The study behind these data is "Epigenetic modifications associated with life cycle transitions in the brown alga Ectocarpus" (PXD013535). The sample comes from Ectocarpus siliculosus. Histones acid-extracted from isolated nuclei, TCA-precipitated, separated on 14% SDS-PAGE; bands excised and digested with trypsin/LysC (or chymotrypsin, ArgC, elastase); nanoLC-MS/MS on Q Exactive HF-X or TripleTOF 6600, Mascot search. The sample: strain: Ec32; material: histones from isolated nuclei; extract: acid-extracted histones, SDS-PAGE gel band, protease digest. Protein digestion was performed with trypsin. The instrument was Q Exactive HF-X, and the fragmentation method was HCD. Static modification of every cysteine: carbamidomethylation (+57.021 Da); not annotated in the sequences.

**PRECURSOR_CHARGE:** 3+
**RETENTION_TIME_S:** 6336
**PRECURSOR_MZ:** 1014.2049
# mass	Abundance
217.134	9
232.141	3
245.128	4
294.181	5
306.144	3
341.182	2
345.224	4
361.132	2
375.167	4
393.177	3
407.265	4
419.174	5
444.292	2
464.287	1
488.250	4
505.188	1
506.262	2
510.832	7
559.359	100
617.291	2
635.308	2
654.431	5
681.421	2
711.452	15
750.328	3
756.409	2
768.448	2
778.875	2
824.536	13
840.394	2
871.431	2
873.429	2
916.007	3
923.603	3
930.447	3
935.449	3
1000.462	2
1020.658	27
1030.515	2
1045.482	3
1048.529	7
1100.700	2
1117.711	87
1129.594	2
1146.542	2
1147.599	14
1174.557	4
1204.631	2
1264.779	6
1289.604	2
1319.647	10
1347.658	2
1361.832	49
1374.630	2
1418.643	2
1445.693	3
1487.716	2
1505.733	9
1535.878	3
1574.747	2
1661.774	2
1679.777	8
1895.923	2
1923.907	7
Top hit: SAFSLEDGKLVGD[Methyl]WCPFPPVLGPLVLGR
Chance of being right: 99%
Lower-ranked matches: none
Mods: methylation on D13
Chemical formula: C142H218N34O38S
Theoretical neutral mass: 3039.5892 Da
Precursor error: +1.2 ppm
Backbone bonds with an ion: 20 of 27
Protein's organism: Ectocarpus siliculosus
Neutral mass: 3039.593 Da
Order not shown by the fragments: S1-F3, G8-K9, D13-C15, P23-L24, G27-R28
What each peak is: y2 = 232.141, y3 = 345.224, y4 = 444.292, y6 = 654.431, y7 = 711.452, y8 = 824.536, y9 = 923.603, y10 = 1020.658, y10^2+ = 510.832, y11 = 1117.711, y11^2+ = 559.359, y12 = 1264.779, y13 = 1361.832, y13^2+ = 681.421, b3 = 306.144, b4 = 393.177, b5 = 506.262, b6 = 635.308, b7 = 750.328, b9 = 935.449, b10 = 1048.529, b11 = 1147.599, b12 = 1204.631, b15 = 1679.777, b15^2+ = 840.394, b17 = 1923.907, b4-18 = 375.167, b5-18 = 488.250, b6-18 = 617.291, b10-18 = 1030.515, b11-18 = 1129.594, b15-18 = 1661.774, PF-28 internal = 217.134, PF internal = 245.128, PPV internal = 294.181, PPVL internal = 407.265, PPVLG internal = 464.287